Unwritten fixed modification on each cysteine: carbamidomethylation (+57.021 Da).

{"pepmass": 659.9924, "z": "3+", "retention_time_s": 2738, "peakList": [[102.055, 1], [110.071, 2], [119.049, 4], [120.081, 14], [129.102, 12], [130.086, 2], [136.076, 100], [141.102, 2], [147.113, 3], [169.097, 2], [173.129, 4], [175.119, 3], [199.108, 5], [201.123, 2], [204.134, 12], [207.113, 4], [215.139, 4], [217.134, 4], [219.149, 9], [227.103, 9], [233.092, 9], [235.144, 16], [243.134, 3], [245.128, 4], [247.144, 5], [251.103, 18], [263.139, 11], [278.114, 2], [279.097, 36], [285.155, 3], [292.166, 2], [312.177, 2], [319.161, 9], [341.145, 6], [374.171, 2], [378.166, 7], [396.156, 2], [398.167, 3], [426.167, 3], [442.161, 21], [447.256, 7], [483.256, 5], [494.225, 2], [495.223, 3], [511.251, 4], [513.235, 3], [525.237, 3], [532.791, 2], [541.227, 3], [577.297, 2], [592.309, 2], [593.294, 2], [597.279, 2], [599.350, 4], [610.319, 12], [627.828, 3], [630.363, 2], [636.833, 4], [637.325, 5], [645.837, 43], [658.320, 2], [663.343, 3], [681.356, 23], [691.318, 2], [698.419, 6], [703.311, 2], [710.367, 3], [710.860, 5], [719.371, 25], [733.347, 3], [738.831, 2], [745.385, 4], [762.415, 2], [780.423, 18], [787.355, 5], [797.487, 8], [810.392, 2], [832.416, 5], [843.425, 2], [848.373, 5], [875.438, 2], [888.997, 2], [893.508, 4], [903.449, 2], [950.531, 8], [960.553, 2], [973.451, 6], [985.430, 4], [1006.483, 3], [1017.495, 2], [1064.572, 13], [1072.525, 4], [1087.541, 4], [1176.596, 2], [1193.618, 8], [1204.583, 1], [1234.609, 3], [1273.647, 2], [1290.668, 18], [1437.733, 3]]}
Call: YDYVFPENGLVAYKDGK - 99%
Monoisotopic mass: 1976.9520 Da
Precursor error: +1.7 ppm
Matched intensity: 78%
Backbone bonds with an ion: 15 of 16
From protein: Phosphomannomutase 2 (PMM2, O15305)
Protein positions: 64-80
Peak annotations: 102.055 Imm-E; 120.081 Imm-F; 129.102 y1-H2O; 130.086 y1-NH3; 136.076 Imm-Y; 147.113 y1; 199.108 internal PE-CO; 204.134 y2; 217.134 internal FP-CO; 219.149 internal VF-CO; 227.103 internal PE; 235.144 internal YV-CO; 245.128 internal FP; 247.144 internal VF; 251.103 a2; 263.139 internal YV; 279.097 b2; 285.155 internal NGL; 292.166 internal YK; 319.161 y3; 341.145 internal PEN; 374.171 internal FPE; 378.166 internal DYV; 398.167 internal PENG; 442.161 b3; 447.256 y4; 511.251 internal PENGL; 513.235 a4; 525.237 internal DYVF; 532.791 y10^2+; 541.227 b4; 592.309 y5-H2O; 593.294 y5-NH3; 610.319 y5; 636.833 y12-H2O^2+; 637.325 y12-NH3^2+; 645.837 y12^2+; 663.343 y6-H2O; 681.356 y6; 710.367 y13-H2O^2+; 710.860 y13-NH3^2+; 719.371 y13^2+; 762.415 y7-H2O; 780.423 y7; 893.508 y8; 950.531 y9; 1064.572 y10; 1176.596 y11-NH3; 1193.618 y11; 1273.647 y12-NH3; 1290.668 y12; 1437.733 y13

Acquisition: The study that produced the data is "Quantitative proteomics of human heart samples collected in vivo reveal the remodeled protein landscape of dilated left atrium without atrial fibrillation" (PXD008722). The sample originates from Homo sapiens. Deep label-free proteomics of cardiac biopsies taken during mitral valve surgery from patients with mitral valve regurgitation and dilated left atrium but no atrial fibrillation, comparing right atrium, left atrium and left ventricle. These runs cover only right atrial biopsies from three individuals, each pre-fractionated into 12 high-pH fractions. Sample conditions: material: right atrium biopsy; clinical group: mitral valve regurgitation; fraction: 7. enzyme=trypsin. How were the spectra acquired? On Q Exactive, using HCD.